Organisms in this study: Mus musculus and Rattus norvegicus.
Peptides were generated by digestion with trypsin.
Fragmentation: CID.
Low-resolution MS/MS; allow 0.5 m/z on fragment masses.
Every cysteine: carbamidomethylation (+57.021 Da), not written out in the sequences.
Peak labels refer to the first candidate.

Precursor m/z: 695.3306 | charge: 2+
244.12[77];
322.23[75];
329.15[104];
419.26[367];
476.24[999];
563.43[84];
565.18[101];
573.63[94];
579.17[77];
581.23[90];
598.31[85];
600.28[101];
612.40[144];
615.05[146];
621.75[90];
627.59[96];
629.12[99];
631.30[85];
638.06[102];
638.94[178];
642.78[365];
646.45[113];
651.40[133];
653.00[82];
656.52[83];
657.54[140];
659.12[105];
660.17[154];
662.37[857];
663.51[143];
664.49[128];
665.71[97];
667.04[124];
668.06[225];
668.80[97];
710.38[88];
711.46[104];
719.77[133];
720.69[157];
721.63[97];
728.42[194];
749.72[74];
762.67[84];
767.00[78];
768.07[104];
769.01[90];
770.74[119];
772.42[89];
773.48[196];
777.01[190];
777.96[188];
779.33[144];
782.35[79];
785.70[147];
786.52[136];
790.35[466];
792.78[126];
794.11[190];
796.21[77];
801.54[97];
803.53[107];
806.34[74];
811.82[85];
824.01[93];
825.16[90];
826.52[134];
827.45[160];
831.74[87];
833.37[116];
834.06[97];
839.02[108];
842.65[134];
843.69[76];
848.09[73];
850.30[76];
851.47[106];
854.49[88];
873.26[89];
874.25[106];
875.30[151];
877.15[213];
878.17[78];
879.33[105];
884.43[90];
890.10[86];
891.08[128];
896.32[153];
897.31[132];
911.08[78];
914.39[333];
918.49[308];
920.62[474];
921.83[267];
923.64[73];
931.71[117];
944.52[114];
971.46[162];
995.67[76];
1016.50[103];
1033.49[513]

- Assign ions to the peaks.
  y2 (322.23) | y3 (419.26) | y4 (476.24) | y5 (662.37) | y6 (790.35) | y7 (918.49) | y8 (1033.49) | b3 (244.12) | b6 (600.28) | b7 (728.42) | b8 (914.39) | b9 (971.46) | y8-NH3 (1016.50) | y5 iso1 (663.51)

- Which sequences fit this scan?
  GADIDQQWGPFR
How sure: high

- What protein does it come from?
  Double zinc ribbon and ankyrin repeat-containing protein 1 (Dzank1, Q8C008, Mus musculus), residues 690 to 701.